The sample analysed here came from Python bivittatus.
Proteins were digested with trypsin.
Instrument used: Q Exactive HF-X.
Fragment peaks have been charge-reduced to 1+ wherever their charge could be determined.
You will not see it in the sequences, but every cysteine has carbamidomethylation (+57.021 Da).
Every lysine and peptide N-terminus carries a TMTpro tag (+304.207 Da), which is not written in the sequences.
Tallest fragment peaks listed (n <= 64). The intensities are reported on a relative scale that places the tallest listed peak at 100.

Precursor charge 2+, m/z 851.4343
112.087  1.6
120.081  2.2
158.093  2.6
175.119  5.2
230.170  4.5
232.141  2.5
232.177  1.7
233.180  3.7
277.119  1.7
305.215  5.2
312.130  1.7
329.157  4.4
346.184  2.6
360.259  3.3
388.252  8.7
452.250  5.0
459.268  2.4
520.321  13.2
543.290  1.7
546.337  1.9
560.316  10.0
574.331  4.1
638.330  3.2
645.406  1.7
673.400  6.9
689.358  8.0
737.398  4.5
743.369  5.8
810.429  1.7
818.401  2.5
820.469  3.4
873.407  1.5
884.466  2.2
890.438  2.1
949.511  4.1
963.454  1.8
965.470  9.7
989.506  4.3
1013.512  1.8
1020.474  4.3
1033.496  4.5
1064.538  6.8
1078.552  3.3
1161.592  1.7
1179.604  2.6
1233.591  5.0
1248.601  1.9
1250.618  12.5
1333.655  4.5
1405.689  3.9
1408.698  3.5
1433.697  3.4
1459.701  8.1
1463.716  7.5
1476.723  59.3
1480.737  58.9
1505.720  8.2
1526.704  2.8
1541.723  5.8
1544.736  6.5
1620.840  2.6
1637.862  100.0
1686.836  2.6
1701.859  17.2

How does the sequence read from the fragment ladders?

The precursor ion (m/z 851.4343, charge 2+) has a neutral mass of 1700.854 Da.

y ions in order from the C-terminus, measured from water plus a proton (19.018):
y1 175.119: +156.101 = R
y2 232.141: +57.022 = G
y3 346.184: +114.043 = N
y4 459.268: +113.084 = L/I
y5 560.316: +101.048 = T
y6 689.358: +129.042 = E
y7 818.401: +129.043 = E
y8 965.470: +147.069 = F
y9 1064.538: +99.068 = V
y10 1250.618: +186.080 = W
The gap from the last y ion to the whole peptide (MH+) is 451.24, which corresponds to M(+15.99) with the terminal +304.21

b series, N-terminal residue first, counted from a proton (1.007):
b1 452.250: +451.243 = M(+15.99) with the terminal +304.21
b2 638.330: +186.080 = W
b3 737.398: +99.068 = V
b4 884.466: +147.068 = F
b5 1013.512: +129.046 = E

Matched peptide: M[Oxidation]WVFEETINGR. Calculated mass: 1700.852 Da. Note that the steps do not separate L from I.

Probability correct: 0.99
Explained peaks: 112.087 (Imm-R-NH3) | 120.081 (Imm-F) | 158.093 (y1-NH3) | 175.119 (y1) | 232.141 (y2) | 305.215 (intact tag) | 329.157 (y3-NH3) | 346.184 (y3) | 452.250 (b1) | 459.268 (y4) | 543.290 (y5-NH3) | 560.316 (y5) | 574.331 (b2-CH4SO) | 638.330 (b2) | 673.400 (b3-CH4SO) | 689.358 (y6) | 737.398 (b3) | 818.401 (y7) | 820.469 (b4-CH4SO) | 884.466 (b4) | 949.511 (b5-CH4SO) | 965.470 (y8) | 1013.512 (b5) | 1064.538 (y9) | 1078.552 (b6-CH4SO) | 1179.604 (b7-CH4SO) | 1233.591 (y10-NH3) | 1250.618 (y10) | 1701.859 (precursor)